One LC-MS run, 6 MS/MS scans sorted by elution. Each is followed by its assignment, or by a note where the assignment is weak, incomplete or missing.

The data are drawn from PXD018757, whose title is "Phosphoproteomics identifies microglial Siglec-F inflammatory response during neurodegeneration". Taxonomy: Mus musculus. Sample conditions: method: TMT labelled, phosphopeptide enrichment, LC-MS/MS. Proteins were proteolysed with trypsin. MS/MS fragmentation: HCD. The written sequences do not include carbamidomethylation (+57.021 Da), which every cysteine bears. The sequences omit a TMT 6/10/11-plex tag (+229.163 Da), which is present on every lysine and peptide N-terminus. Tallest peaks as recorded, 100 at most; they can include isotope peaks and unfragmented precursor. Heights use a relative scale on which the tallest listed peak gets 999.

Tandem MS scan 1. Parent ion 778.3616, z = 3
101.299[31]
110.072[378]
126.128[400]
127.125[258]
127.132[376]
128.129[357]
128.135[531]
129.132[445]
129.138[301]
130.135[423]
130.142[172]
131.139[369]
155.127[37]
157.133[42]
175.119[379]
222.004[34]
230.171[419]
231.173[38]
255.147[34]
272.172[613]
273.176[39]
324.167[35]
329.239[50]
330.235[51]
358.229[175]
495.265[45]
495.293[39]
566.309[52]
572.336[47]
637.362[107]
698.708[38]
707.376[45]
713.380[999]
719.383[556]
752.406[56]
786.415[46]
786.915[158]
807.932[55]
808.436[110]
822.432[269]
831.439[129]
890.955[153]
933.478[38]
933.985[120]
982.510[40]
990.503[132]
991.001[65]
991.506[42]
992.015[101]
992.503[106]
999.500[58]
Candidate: QHYQKETES(+79.97)APGS(+79.97)PR
Estimated confidence: likely
Other contenders: QHYQKET(+79.97)ESAPGS(+79.97)PR [long shot]
These differ only in where the modification sits.
Taxon: Mus musculus
Observed mass: 2332.063 Da
Ions assigned, assuming the first: y2 = 272.17, tag reporter = 128.14, tag reporter = 129.13, tag reporter = 130.14, cleaved tag = 230.17, tag reporter = 126.13, y1 = 175.12, Imm-H = 110.07, tag reporter = 127.13, tag reporter = 131.14, tag reporter = 128.13, tag reporter = 129.14, tag reporter = 127.13, b1 = 358.23, tag reporter = 130.14, y6-H3PO4 = 566.31, a1 = 330.24, b5++ = 572.34, b4 = 786.42, y5-H3PO4 = 495.27, b2 = 495.29, y2 isotope = 273.18, cleaved tag isotope = 231.17, y2-NH3 = 255.15

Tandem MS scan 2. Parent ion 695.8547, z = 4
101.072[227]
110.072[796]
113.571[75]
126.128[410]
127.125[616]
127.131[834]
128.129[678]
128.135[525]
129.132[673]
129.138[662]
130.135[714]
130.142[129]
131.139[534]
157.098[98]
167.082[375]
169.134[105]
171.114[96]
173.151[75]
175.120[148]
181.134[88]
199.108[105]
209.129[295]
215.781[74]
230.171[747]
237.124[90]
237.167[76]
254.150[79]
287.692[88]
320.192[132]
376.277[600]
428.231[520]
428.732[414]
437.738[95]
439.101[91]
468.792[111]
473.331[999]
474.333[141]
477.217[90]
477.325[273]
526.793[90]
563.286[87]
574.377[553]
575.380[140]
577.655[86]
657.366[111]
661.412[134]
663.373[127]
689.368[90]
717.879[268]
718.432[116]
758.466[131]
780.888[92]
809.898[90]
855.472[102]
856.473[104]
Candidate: Y(+79.97)LQTRIDMIFT(+79.97)PGPPSTPK
Estimated confidence: toss-up
Other contenders: Y(+79.97)LQT(+79.97)RIDMIFTPGPPSTPK [long shot]; YLQT(+79.97)RIDMIFT(+79.97)PGPPSTPK [long shot]
These differ only in where the modification sits.
Taxon: Mus musculus
Observed mass: 2779.390 Da
Ions assigned, assuming the first: y2 = 473.33, tag reporter = 127.13, cleaved tag = 230.17, tag reporter = 130.14, tag reporter = 128.13, tag reporter = 129.13, tag reporter = 129.14, tag reporter = 127.13, y1 = 376.28, y3 = 574.38, tag reporter = 131.14, tag reporter = 128.14, tag reporter = 126.13, Imm-Q = 101.07, y2 isotope = 474.33, y3 isotope = 575.38, y4 = 661.41, y5 = 758.47, tag reporter = 130.14, y14-H3PO4++ = 856.47, y3++ = 287.69, y2++ = 237.17

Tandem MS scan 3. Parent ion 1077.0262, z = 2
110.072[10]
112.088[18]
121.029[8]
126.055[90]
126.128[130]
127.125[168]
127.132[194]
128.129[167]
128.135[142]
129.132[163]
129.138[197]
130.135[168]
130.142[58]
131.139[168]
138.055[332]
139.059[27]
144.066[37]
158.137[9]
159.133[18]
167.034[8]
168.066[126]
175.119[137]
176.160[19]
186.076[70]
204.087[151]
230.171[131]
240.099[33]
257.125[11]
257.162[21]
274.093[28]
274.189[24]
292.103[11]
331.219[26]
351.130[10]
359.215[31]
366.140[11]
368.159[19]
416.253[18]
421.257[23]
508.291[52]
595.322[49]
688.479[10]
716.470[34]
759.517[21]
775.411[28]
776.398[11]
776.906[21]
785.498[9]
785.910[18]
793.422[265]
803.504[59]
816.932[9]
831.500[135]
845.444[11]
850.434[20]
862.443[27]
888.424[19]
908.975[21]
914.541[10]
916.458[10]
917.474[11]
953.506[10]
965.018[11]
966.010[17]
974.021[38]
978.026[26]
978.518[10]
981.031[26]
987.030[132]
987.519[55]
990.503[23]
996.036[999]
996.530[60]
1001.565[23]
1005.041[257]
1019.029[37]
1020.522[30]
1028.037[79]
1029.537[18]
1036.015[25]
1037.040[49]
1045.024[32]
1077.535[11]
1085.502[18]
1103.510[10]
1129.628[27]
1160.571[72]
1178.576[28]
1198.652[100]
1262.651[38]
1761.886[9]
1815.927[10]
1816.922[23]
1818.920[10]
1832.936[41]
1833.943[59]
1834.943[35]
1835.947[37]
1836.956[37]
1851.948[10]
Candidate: EKDM(+15.99)SQS(+79.97)PTSSFVR
Estimated confidence: near certain
Calculated mass: 2152.0277 Da
Bonds covered: 9 of 13
Taxon: Mus musculus
Observed mass: 2152.038 Da
Order not fixed by the main ion series: M4-S7, P8-T9
Ions assigned: y7 = 793.42, tag reporter = 129.14, tag reporter = 127.13, tag reporter = 131.14, tag reporter = 130.14, tag reporter = 127.13, tag reporter = 128.13, tag reporter = 129.13, tag reporter = 128.14, y1 = 175.12, b3 = 831.50, cleaved tag = 230.17, tag reporter = 126.13, prec-H3PO4++ = 1028.04, a3 = 803.50, tag reporter = 130.14, y4 = 508.29, y5 = 595.32, b7-H3PO4 = 1262.65, b2 = 716.47, prec-CH4SO++ = 1045.02, b1 = 359.22, y7-H2O = 775.41, b6-CH4SO = 1129.63, y8-H3PO4 = 862.44, a1 = 331.22, y2 = 274.19, y3 = 421.26, y9-H3PO4 = 990.50, b5-CH4SO = 1001.57, y2-NH3 = 257.16, Imm-R-NH3 = 112.09, y7-NH3 = 776.40, a2 = 688.48, b4-CH4SO = 914.54

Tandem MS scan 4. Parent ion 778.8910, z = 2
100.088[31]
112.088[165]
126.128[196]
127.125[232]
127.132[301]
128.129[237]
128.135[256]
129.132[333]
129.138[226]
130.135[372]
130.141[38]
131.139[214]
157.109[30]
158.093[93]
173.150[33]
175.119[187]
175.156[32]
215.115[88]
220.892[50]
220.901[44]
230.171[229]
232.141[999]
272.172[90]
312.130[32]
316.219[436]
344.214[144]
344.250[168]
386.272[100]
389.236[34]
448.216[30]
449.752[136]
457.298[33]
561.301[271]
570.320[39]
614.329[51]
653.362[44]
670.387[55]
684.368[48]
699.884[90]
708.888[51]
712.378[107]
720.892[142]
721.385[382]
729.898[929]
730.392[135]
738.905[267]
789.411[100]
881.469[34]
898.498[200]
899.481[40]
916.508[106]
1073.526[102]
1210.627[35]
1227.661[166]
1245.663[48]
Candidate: RSNT(+79.97)LDITDGR
Estimated confidence: very likely
Calculated mass: 1555.7558 Da
Bonds covered: 6 of 10
Taxon: Mus musculus
Observed mass: 1555.767 Da
Order not fixed by the main ion series: S2-T4, L5-D6, T8-D9
Ions assigned: y2 = 232.14, prec-H3PO4++ = 729.90, tag reporter = 130.14, tag reporter = 129.13, tag reporter = 127.13, y5 = 561.30, tag reporter = 128.14, tag reporter = 128.13, tag reporter = 127.13, cleaved tag = 230.17, tag reporter = 129.14, tag reporter = 131.14, b6-H3PO4 = 898.50, tag reporter = 126.13, y1 = 175.12, b9-H3PO4 = 1227.66, Imm-R-NH3 = 112.09, b6-H3PO4++ = 449.75, y10-H3PO4 = 1073.53, y7 = 789.41, b1 = 386.27, y1-NH3 = 158.09, y2-NH3 = 215.12, b4-H3PO4 = 670.39, b9-H3PO4++ = 614.33, b3-NH3 = 570.32, tag reporter = 130.14, y4 = 448.22, y1-H2O = 157.11

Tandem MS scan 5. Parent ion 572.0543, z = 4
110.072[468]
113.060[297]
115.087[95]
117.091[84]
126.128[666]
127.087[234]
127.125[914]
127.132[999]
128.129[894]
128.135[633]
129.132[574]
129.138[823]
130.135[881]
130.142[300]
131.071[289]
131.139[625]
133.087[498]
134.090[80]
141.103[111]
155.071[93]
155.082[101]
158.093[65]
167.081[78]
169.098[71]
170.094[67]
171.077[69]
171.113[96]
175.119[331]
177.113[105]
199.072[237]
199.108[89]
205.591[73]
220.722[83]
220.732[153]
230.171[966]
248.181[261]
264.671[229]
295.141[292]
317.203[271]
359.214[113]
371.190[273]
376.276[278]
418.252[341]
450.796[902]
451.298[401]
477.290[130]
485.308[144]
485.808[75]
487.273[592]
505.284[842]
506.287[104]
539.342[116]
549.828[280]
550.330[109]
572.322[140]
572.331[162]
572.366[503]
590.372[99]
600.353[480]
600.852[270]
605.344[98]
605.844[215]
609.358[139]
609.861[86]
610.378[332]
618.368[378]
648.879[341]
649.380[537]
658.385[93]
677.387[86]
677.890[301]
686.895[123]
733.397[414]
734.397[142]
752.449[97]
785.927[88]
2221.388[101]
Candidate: STSIDTGPTES(+79.97)PASLKR
Estimated confidence: near certain
Calculated mass: 2284.1718 Da
Bonds covered: 7 of 16
Taxon: Mus musculus
Observed mass: 2284.188 Da
Order not fixed by the main ion series: T6-S11, P12-K16
Ions assigned: tag reporter = 127.13, cleaved tag = 230.17, tag reporter = 127.13, y6++ = 450.80, tag reporter = 128.13, tag reporter = 130.14, b3 = 505.28, tag reporter = 129.14, tag reporter = 126.13, tag reporter = 128.14, tag reporter = 131.14, b3-H2O = 487.27, tag reporter = 129.13, y10-H3PO4++ isotope = 649.38, b4-H2O = 600.35, b5 = 733.40, y6++ isotope = 451.30, b4 = 618.37, y10-H3PO4++ = 648.88, b2 = 418.25, y1 = 175.12, tag reporter = 130.14, y8-H3PO4++ = 549.83, b1 = 317.20, int(GP-CO) = 127.09, y7-H3PO4++ = 485.31, b5 isotope = 734.40, a3 = 477.29, int(PA-CO) = 141.10, y8-H3PO4++ isotope = 550.33, b3 isotope = 506.29, int(GP) = 155.08, a4 = 590.37, int(PT-CO) = 171.11, int(PT) = 199.11, y11-H3PO4++ = 677.39, y7-H3PO4++ isotope = 485.81, int(PA) = 169.10, y1-NH3 = 158.09

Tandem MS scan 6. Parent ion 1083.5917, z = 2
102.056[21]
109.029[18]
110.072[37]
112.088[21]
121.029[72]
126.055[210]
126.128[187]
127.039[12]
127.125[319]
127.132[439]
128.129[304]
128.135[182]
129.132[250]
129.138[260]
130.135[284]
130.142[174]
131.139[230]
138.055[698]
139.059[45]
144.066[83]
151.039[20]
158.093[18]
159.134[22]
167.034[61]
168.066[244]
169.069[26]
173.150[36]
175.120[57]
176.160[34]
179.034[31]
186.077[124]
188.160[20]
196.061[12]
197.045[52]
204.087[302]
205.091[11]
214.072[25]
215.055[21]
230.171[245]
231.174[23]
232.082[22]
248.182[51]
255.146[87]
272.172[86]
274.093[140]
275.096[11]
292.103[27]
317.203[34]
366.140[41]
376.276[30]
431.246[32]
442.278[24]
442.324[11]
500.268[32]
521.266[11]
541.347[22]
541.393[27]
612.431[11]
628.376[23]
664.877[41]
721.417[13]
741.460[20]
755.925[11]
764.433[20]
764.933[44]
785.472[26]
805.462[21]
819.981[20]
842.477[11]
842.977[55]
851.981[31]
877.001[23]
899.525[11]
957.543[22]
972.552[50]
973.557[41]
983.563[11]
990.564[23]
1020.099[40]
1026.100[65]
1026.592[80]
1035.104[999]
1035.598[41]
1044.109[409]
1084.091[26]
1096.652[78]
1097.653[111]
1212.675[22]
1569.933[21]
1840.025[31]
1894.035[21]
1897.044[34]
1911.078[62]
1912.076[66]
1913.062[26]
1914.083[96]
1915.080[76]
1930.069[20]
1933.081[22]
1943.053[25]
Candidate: SNS(+79.97)KDIQNLSVGLPR
Estimated confidence: very likely
Calculated mass: 2165.1611 Da
Bonds covered: 10 of 14
Taxon: Mus musculus
Observed mass: 2165.169 Da
Order not fixed by the main ion series: S3-D5, Q7-N8, G12-L13
Ions assigned: tag reporter = 127.13, tag reporter = 127.13, tag reporter = 128.13, tag reporter = 130.14, tag reporter = 129.14, tag reporter = 129.13, cleaved tag = 230.17, tag reporter = 131.14, tag reporter = 126.13, tag reporter = 128.14, tag reporter = 130.14, y2-NH3 = 255.15, y2 = 272.17, y10 = 1096.65, y1 = 175.12, b5-H3PO4 = 972.55, b5-H3PO4 isotope = 973.56, b1 = 317.20, b3-H3PO4 = 500.27, b2 = 431.25, y4 = 442.28, cleaved tag isotope = 231.17, y6 = 628.38, y5 = 541.35, Imm-R-NH3 = 112.09, y7 = 741.46, b10-H3PO4++ = 764.43, y1-NH3 = 158.09, b12-H3PO4++ = 842.48, y9 = 983.56